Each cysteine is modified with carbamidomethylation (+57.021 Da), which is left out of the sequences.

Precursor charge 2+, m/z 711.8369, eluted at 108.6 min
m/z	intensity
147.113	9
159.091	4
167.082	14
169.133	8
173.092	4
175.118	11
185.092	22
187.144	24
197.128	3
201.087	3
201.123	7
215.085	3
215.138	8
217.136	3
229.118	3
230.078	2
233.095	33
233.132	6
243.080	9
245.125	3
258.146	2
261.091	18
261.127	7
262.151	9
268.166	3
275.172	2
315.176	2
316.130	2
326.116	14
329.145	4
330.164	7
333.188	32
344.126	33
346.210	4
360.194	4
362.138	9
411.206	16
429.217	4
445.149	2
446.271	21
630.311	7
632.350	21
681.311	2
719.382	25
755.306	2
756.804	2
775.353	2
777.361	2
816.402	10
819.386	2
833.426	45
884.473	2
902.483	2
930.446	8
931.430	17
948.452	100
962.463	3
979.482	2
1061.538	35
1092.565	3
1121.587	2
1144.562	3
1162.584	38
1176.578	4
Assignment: EMTIDNSWIASR
Estimated probability: 0.99
Mods: none
Molecular formula: C60H95N17O21S
Error: -1.2 ppm
From protein: Dihydroorotase (pyrC, Q6MJT0)
Protein positions: 393-404
Residues whose order the peaks leave open: E1-M2
Assignments: 159.091 = immonium W; 175.118 = y1; 187.144 = internal-TI-28; 197.128 = internal-TI-18; 201.123 = internal-ID-28; 215.138 = internal-TI; 229.118 = internal-ID; 230.078 = internal-DN; 233.095 = a2; 243.080 = b2-18; 245.125 = y2-17; 261.091 = b2; 262.151 = y2; 315.176 = y3-18; 330.164 = internal-TID; 333.188 = y3; 344.126 = b3-18; 360.194 = y6^2; 362.138 = b3; 446.271 = y4; 632.350 = y5; 719.382 = y6; 816.402 = y7-17; 833.426 = y7; 930.446 = y8-18; 931.430 = y8-17; 948.452 = y8; 1061.538 = y9; 1144.562 = y10-18; 1162.584 = y10

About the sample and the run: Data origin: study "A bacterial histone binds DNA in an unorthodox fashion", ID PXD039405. Conditions of this sample: organism: Bdellovibrio bacteriovorus; material: cells; extract: whole cell extract; method: Q Exactive, HCD, 120 min gradient. The proteins were cleaved with trypsin. Fragmentation | HCD.